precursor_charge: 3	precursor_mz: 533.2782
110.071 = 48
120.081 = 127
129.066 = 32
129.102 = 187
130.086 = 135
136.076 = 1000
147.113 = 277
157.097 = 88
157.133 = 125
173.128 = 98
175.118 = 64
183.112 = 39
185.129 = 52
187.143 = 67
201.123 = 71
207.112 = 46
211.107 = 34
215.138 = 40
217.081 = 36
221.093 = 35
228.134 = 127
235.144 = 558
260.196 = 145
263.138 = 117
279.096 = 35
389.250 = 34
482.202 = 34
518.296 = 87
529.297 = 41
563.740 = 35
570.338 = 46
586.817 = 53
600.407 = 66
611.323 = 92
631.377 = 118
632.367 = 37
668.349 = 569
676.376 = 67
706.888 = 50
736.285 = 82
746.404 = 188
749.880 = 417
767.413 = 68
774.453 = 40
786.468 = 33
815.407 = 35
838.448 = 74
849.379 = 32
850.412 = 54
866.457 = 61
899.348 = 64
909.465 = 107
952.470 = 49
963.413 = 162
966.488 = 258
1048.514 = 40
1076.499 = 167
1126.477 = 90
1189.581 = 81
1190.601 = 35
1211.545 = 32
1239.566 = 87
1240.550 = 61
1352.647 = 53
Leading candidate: VYYDRDADLNLIK - 99%
PTMs: none; Explained intensity: 52%; Cleavages seen: 8 of 12; Neutral mass: 1596.813 Da
Peak assignments: y1-H2O at 129.102, y1-NH3 at 130.086, imm Y at 136.076, y1 at 147.113, y3++ at 187.143, int LN at 228.134, a2 at 235.144, y2 at 260.196, b2 at 263.138, int YD at 279.096, y10++ at 586.817, y5 at 600.407, y11++ at 668.349, y12++ at 749.880, y7 at 786.468

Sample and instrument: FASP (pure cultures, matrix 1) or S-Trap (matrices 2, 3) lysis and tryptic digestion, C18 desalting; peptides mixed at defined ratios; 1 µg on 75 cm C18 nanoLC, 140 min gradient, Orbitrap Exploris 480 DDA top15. Proteolysis was carried out with trypsin. Instrument: Orbitrap Exploris 480, HCD.